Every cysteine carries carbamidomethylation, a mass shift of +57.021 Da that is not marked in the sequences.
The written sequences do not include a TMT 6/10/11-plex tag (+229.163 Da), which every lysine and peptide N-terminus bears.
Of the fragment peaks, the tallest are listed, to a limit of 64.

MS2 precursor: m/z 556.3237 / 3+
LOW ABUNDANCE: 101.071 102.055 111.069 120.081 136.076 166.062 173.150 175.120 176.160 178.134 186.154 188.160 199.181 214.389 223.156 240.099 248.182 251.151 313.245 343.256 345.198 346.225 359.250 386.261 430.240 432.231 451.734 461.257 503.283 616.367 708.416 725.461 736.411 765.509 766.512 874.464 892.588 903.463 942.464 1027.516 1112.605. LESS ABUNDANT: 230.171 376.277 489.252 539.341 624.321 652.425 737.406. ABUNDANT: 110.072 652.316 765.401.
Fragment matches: 110.072 immonium H, 652.316 b4, 765.401 b5, 539.341 y2, 652.425 y3, 230.171 cleaved tag, 624.321 a4, 376.277 y1, 489.252 b3, 737.406 a5, 136.076 immonium Y, 223.156 internal LH-28, 251.151 internal LH, 765.509 y4, 451.734 b6^2, 345.198 b1, 432.231 b2, 461.257 a3, 359.250 y1-17
Likeliest peptide: DSGYLHLLYK (confidence 0.99)
Modifications: only the fixed ones; Formula: C73[13C]8H125N15[15N]2O20; Theoretical neutral mass: 1665.9496 Da; Share of listed intensity explained: 84%; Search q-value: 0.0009; Taxon: Homo sapiens; Observed mass: 1665.949 Da; Stretches of unproven order: none

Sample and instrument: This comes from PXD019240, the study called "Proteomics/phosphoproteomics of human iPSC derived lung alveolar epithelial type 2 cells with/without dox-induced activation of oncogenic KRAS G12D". The sample material stems from Homo sapiens. Protease for the digest: trypsin. Acquired on Q Exactive HF-X. Where isotope peaks gave a fragment's charge, it was converted to its singly charged m/z.